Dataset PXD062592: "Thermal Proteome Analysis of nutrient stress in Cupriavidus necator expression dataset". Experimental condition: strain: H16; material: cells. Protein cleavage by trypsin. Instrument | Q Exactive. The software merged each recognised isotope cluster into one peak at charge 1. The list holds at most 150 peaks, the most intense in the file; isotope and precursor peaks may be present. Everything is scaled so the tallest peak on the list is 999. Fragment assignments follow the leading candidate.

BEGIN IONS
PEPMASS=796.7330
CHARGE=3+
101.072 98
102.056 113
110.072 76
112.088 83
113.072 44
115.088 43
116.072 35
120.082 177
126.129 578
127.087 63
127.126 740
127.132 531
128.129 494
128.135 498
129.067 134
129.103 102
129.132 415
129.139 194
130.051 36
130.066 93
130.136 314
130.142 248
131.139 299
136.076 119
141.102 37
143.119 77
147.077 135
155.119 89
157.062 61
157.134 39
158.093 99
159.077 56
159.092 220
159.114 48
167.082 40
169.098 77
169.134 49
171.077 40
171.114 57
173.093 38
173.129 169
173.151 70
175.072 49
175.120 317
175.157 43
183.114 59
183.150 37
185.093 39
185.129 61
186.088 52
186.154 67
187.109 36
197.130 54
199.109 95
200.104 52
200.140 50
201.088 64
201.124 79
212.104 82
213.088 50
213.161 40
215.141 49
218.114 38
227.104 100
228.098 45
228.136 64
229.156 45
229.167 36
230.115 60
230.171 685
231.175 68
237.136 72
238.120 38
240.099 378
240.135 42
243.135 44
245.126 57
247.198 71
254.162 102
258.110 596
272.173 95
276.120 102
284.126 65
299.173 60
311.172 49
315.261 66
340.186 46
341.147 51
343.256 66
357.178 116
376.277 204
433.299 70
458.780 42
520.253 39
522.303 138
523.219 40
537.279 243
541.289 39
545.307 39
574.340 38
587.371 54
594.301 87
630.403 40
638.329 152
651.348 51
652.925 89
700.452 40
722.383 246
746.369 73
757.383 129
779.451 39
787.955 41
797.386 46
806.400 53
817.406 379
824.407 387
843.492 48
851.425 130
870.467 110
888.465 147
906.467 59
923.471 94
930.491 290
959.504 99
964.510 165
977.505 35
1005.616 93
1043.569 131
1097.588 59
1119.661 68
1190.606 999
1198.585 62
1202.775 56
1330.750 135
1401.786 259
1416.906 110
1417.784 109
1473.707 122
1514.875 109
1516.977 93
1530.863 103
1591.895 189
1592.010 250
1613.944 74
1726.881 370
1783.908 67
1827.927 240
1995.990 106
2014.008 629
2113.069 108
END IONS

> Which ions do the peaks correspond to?
m/z 102.06: immonium E
m/z 112.09: immonium R-17
m/z 120.08: immonium F
m/z 126.13: reporter
m/z 127.13: reporter
m/z 127.13: reporter
m/z 128.13: reporter
m/z 128.14: reporter
m/z 129.13: reporter
m/z 129.14: reporter
m/z 130.14: reporter
m/z 130.14: reporter
m/z 131.14: reporter
m/z 147.08: a2
m/z 157.06: b2-18
m/z 158.09: y1-17
m/z 159.09: immonium W
m/z 175.07: b2
m/z 175.12: y1
m/z 245.13: y2-17
m/z 258.11: b3-18
m/z 276.12: b3
m/z 284.13: internal-PAD
m/z 340.19: internal-PEL
m/z 357.18: b4-18
m/z 522.30: y4
m/z 537.28: internal-PRPAD
m/z 541.29: internal-WTPR
m/z 651.35: y5
m/z 722.38: y6
m/z 806.40: y14-18(2+)
m/z 851.43: y7
m/z 964.51: y8
m/z 1190.61: y10
m/z 1198.59: b11
m/z 1473.71: y13
m/z 1726.88: y15
m/z 1827.93: y16
m/z 1995.99: y17-18
m/z 2014.01: y17
m/z 2113.07: y18

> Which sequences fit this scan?
SSTVWTPRPADPELEAEFLSR
Confidence in the match: very strong, 99%

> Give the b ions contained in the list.
b2, b3 and b11.